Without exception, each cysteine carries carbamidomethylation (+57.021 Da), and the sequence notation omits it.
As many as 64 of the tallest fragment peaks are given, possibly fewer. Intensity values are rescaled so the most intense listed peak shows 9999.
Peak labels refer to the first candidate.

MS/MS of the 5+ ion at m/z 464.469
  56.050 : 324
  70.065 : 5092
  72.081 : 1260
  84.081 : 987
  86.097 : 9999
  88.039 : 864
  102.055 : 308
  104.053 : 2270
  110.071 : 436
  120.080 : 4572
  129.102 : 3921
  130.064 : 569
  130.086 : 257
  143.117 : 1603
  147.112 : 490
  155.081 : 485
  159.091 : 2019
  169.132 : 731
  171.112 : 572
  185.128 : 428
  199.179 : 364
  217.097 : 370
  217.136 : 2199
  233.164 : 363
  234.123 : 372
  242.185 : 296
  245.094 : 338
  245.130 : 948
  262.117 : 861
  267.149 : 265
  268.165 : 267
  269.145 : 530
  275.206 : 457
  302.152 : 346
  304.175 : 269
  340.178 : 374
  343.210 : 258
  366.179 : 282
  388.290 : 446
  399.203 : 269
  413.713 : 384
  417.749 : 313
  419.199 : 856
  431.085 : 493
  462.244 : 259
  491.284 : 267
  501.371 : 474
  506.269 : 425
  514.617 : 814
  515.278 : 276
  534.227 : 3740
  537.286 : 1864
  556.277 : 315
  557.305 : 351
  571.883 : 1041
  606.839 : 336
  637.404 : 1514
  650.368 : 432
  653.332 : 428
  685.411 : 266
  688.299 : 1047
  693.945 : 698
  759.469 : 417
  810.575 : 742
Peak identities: 147.112 y1 | 275.206 y2 | 388.290 y3 | 501.371 y4 | 810.575 y7 | 571.883 y10 2+ | 637.404 y11 2+ | 693.945 y12 2+ | 759.469 y13 2+ | 304.175 b2 | 419.199 b3 | 534.227 b4 | 688.299 b6 | 129.102 y1-H2O | 130.086 y1-NH3 | 143.117 internal GL-CO | 155.081 internal PG | 171.112 internal GL | 217.136 internal LM-CO | 242.185 internal LK | 245.130 internal LM | 268.165 internal PGL | 302.152 internal GLM | 399.203 internal PGLM | 70.065 P immonium | 72.081 V immonium | 84.081 K-NH3 immonium | 86.097 L/I immonium | 88.039 D immonium | 104.053 M immonium | 120.080 F immonium
Proposed sequence: RFDDPGLMLMGFKPLVLLKK (high)
PTMs: none
Chemical formula: C109H180N26O25S2
Explained intensity: 75%
Cleavages seen: 13 of 19
From protein: X-ray repair cross-complementing protein 6 (XRCC6, P12956)
Species: Homo sapiens
Neutral mass: 2317.309 Da

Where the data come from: The sample originates from Homo sapiens. Sample details: strain: U2OS; material: cells; method: SILAC labelling, Q Exactive. The sample was digested using trypsin. Which fragmentation method? HCD.